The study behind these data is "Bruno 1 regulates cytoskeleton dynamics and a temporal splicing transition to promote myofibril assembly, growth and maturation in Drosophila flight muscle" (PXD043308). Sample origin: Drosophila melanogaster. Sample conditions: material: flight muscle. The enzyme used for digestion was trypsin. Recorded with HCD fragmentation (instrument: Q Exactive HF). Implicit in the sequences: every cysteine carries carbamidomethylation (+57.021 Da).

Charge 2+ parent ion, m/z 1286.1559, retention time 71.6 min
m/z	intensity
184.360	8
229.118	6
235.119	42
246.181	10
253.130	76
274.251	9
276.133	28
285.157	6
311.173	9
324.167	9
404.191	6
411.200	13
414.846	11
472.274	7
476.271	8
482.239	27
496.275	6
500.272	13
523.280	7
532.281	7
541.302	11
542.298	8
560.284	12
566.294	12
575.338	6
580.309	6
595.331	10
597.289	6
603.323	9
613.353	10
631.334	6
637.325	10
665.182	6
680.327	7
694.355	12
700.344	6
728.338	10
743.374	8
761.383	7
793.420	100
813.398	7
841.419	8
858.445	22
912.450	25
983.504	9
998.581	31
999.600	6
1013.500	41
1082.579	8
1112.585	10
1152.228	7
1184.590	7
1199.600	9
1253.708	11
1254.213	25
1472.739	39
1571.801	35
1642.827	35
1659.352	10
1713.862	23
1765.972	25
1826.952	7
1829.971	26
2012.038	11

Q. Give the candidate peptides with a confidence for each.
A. FQQGVANLAAVCLSVGYPTIASAPH
Confidence: 0.99

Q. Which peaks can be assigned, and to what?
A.
235.119	y2-18
253.130	y2
276.133	b2
285.157	int. QGV
324.167	y3
404.191	b3
411.200	y4
482.239	y5
541.302	int. PTIASA
560.284	b5
595.331	y6
728.338	b7-17
793.420	y8
841.419	b8-17
858.445	b8
912.450	b9-17
983.504	b10-17
1013.500	y10
1082.579	b11-17
1112.585	y11
1199.600	y12
1472.739	y14
1571.801	y15
1642.827	y16
1713.862	y17
1826.952	y18
2012.038	y20

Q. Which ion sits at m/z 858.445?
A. The signal at m/z 858.445 corresponds to b8, namely the first 8 residues (FQQGVANL), charge 1+.

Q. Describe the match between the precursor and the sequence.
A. The calculated m/z equals 1286.1548; accordingly, the error equals +0.8 ppm.

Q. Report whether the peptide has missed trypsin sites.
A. Zero missed sites.

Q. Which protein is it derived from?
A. Large ribosomal subunit protein uL10 (RpLP0, P19889), residues 215 to 239.